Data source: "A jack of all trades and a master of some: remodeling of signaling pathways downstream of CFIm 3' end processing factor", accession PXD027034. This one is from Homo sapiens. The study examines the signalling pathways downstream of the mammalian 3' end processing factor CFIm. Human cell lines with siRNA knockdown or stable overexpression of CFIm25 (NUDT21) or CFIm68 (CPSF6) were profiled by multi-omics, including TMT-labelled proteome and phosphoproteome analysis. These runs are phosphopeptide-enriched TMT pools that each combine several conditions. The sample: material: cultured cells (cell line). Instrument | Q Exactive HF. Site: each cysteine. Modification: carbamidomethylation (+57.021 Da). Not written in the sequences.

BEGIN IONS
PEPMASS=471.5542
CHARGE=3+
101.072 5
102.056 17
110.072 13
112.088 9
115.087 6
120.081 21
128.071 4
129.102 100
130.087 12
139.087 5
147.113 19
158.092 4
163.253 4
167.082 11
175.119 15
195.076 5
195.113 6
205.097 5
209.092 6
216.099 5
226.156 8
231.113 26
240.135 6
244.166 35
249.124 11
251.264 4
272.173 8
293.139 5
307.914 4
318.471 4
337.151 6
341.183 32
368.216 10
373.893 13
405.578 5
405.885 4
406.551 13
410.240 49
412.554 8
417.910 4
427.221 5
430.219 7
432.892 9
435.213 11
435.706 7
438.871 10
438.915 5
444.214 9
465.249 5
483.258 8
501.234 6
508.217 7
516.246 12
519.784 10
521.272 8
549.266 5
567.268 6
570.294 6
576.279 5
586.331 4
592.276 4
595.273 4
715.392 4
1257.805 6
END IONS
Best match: not identified
Precursor neutral mass: 1411.641 Da